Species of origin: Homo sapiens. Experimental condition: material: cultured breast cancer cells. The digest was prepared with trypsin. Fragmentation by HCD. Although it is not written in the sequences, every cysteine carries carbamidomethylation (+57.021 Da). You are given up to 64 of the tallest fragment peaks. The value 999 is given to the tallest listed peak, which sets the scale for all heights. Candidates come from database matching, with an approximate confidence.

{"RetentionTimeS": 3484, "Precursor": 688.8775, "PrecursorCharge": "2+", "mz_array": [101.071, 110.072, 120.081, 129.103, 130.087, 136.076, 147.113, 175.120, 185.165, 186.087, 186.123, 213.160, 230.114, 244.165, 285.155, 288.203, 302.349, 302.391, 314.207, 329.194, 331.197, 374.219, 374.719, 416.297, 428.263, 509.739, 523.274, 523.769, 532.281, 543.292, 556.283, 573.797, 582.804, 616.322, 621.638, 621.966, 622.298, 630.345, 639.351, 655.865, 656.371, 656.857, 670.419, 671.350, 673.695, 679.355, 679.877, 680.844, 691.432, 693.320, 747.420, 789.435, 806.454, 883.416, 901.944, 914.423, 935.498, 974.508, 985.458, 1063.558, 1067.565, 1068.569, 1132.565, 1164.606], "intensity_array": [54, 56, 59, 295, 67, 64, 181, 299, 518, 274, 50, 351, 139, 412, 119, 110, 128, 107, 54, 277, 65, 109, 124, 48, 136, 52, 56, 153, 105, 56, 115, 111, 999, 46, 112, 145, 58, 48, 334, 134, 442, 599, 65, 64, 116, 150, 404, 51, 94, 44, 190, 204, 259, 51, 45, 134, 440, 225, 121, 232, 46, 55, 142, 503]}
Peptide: VLTQEDFQKIR, probability 99%
PTMs: none
Molecular formula: C61H101N17O19
Calculated mass: 1375.7460 Da
Intensity explained: 49%
Taxon: Homo sapiens
Observed mass: 1375.740 Da
Ion assignments: {"175.120": "y1", "288.203": "y2", "416.297": "y3", "691.432": "y5", "806.454": "y6", "935.498": "y7", "1063.558": "y8", "532.281": "y8(2+)", "1164.606": "y9", "582.804": "y9(2+)", "639.351": "y10(2+)", "213.160": "b2", "314.207": "b3", "789.435": "y6-NH3", "523.274": "y8-H2O(2+)", "523.769": "y8-NH3(2+)", "573.797": "y9-H2O(2+)", "630.345": "y10-H2O(2+)", "185.165": "a2", "679.877": "parent-H2O(2+)", "230.114": "internal TQ", "101.071": "immonium Q", "120.081": "immonium F"}